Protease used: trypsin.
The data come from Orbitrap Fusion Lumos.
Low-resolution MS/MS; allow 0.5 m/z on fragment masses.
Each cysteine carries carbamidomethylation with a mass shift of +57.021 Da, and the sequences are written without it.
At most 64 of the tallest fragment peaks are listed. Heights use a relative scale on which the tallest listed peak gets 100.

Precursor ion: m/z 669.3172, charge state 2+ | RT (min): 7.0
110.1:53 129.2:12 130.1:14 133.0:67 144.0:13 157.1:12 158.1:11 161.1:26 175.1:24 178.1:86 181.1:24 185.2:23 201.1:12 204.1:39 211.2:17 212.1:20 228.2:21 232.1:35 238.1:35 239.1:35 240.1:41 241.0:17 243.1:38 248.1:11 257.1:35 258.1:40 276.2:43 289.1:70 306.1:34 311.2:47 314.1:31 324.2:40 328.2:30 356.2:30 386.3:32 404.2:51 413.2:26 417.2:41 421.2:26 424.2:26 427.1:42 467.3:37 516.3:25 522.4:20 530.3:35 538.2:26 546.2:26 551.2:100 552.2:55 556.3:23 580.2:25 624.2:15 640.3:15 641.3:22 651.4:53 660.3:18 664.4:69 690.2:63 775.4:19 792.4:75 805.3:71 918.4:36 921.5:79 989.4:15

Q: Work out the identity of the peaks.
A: 175.1 = y1 | 276.2 = y2 | 404.2 = y3 | 551.2 = y4 | 664.4 = y5 | 792.4 = y6 | 921.5 = y7 | 289.1 = b2 | 417.2 = b3 | 546.2 = b4 | 157.1 = y1-H2O | 775.4 = y6-NH3 | 133.0 = a1 | 660.3 = prec-H2O 2+

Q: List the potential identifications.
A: CQQEQLFQTR
Estimated probability: 99%
Runners-up: none close